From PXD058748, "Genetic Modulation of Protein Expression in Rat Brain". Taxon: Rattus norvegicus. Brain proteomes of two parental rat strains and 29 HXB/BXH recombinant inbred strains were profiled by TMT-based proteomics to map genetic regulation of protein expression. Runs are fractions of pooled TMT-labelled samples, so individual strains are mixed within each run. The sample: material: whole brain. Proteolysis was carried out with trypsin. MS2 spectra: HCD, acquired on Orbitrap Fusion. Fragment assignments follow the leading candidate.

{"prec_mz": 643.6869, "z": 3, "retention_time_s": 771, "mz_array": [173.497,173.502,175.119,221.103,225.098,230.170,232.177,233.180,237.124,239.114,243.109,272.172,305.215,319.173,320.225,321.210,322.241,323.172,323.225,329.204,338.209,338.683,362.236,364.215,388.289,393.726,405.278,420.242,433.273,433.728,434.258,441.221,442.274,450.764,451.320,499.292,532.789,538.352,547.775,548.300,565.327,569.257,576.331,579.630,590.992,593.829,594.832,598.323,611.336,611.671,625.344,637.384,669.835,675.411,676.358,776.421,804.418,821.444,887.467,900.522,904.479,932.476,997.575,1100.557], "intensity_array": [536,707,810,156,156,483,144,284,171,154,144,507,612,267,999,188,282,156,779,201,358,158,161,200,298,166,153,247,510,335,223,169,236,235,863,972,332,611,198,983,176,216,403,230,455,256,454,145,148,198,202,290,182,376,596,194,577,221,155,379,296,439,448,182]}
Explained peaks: y1 +K[+304.2071] = 451.320, y2 +S = 538.352, y3 +H = 675.411, y3++ = 338.209, y5 +PQ = 900.522, y5++ = 450.764, y6 +P = 997.575, y6++ = 499.292, b1 +[+304.2071]-G = 362.236, b2 +A = 433.273, b3 +D = 548.300, b4 +Q = 676.358, b5 +Q = 804.418, b6 +Q = 932.476, y3-H2O++ = 329.204, y4-NH3++ = 393.726, a2 = 405.278, a5 = 776.421, a6 = 904.479, internal-QPP = 323.172, tag ion = 305.215
ID: [+304.2071]-GADQQQPPQHSK[+304.2071] [confident]
Mods: a TMTpro tag on the N-terminus and a TMTpro tag on K12; Precursor error: +1.4 ppm; Intensity explained: 42%; Cleavages seen: 10 of 11; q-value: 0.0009; Species: Rattus norvegicus